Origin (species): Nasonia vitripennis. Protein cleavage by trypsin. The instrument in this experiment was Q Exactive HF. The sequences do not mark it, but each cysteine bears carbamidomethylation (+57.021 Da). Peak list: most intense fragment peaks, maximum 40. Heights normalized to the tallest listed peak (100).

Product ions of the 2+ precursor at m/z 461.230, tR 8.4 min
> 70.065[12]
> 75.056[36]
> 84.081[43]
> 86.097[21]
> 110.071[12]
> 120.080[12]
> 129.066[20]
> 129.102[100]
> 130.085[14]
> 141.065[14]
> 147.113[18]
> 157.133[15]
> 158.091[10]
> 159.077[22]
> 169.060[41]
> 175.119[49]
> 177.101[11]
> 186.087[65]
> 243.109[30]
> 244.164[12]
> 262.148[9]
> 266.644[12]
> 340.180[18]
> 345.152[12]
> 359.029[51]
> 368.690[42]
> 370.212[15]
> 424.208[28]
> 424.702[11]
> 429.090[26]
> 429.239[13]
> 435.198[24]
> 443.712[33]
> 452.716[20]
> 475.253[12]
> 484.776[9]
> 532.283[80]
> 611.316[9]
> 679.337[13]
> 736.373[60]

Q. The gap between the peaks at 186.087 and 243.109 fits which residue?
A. The step is 57.022; glycine (G) has residue mass 57.021 and matches it.

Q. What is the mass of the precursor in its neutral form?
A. Mass (neutral) 920.445 Da, computed as (m/z − 1.00728) × 2.

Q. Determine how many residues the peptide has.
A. Number of residues: 9.

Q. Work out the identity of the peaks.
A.
| m/z | ion |
|---|---|
| 175.119 | y1 +R |
| 532.283 | y5 |
| 266.644 | y5++ |
| 340.180 | y6++ +F |
| 736.373 | y7 +G |
| 368.690 | y7++ |
| 186.087 | b2 +GQ |
| 243.109 | b3 +G |
| 424.208 | y8-NH3++ |
| 169.060 | b2-NH3 |
| 158.091 | a2 |
| 452.716 | precursor-NH3++ |
| 84.081 | Imm-K-NH3 |
| 120.080 | Imm-F |

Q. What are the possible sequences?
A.
- GQGFGGKDR, 99%

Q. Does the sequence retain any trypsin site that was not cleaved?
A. Missed cleavages: 1; C-terminal to K7.

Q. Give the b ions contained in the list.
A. b2 and b3.